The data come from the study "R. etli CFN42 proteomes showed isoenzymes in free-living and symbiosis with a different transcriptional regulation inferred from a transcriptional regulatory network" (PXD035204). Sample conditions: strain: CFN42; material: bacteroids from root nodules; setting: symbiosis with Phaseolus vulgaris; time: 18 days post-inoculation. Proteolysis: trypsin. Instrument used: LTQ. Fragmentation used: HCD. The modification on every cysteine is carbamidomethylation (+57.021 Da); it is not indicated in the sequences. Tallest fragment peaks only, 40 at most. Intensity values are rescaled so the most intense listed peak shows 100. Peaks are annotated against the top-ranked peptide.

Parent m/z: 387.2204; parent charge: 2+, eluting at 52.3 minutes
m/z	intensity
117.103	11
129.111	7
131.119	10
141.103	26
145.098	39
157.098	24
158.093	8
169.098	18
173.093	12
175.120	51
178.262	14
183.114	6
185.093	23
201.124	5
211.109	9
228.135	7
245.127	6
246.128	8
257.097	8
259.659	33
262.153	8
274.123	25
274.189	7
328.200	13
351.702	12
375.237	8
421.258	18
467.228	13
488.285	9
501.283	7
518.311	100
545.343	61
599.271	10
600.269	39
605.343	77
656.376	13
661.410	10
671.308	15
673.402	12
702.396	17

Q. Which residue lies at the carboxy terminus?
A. Arginine (R)

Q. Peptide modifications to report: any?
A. No modifications to list.

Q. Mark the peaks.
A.
175.12: y1 +R
274.19: y2 +V
421.26: y3 +F
518.31: y4 +P
259.66: y4²⁺
605.34: y5 +S
702.40: y6 +P
351.70: y6²⁺
169.10: b2 +AP
158.09: y1-NH3
501.28: y4-NH3
141.10: a2
228.14: a3
157.10: PS-CO internal
185.09: PS internal

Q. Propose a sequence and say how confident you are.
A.
1. APSPFVR, probability 99%

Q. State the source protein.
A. Hypothetical conserved protein (RHE_CH02327, Q2K7S9), residues 38 to 44.